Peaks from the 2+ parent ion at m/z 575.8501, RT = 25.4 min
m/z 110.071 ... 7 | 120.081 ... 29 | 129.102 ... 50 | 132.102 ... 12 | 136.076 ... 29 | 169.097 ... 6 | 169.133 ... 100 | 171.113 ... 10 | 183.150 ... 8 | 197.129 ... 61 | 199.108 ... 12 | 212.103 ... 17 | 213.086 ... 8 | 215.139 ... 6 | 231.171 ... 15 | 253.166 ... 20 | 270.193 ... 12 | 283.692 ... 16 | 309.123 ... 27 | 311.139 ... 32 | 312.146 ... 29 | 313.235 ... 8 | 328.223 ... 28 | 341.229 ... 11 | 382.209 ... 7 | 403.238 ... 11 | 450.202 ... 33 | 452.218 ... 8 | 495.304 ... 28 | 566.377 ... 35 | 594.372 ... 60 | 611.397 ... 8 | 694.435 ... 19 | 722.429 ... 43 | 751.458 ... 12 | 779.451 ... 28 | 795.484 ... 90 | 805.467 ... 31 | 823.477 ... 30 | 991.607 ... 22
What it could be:
#1 LRAPGVQTPVI - 99%
Elemental formula: C52H91N15O14 | Calculated mass: 1149.6870 Da | Precursor error: -1.2 ppm | Cleavages seen: 8 of 10 | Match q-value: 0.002 | Protein: Catalase (25490307, A0A072V3A8) | Location: 90-100 | Neutral mass: 1149.686 Da
Fragment annotation:
m/z 110.071 ... 7 ? | 120.081 ... 29 ? | 129.102 ... 50 ? | 132.102 ... 12 y1 | 136.076 ... 29 ? | 169.097 ... 6 ? | 169.133 ... 100 ? | 171.113 ... 10 ? | 183.150 ... 8 ? | 197.129 ... 61 ? | 199.108 ... 12 ? | 212.103 ... 17 ? | 213.086 ... 8 ? | 215.139 ... 6 ? | 231.171 ... 15 y2 | 253.166 ... 20 b2-NH3 | 270.193 ... 12 b2 | 283.692 ... 16 ? | 309.123 ... 27 ? | 311.139 ... 32 ? | 312.146 ... 29 ? | 313.235 ... 8 a3 | 328.223 ... 28 y3 | 341.229 ... 11 b3 | 382.209 ... 7 PGVQ internal | 403.238 ... 11 b8-H2O++ | 450.202 ... 33 ? | 452.218 ... 8 ? | 495.304 ... 28 b5 | 566.377 ... 35 a6 | 594.372 ... 60 b6 | 611.397 ... 8 ? | 694.435 ... 19 a7 | 722.429 ... 43 b7 | 751.458 ... 12 ? | 779.451 ... 28 ? | 795.484 ... 90 a8 | 805.467 ... 31 b8-H2O | 823.477 ... 30 b8 | 991.607 ... 22 ?

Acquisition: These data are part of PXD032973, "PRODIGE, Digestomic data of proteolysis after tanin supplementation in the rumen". The sample is from Medicago x varia. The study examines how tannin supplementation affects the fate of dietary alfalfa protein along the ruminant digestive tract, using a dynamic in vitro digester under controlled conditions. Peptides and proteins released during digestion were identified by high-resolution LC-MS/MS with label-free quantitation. No enzymatic digestion preceded the measurement of these peptides.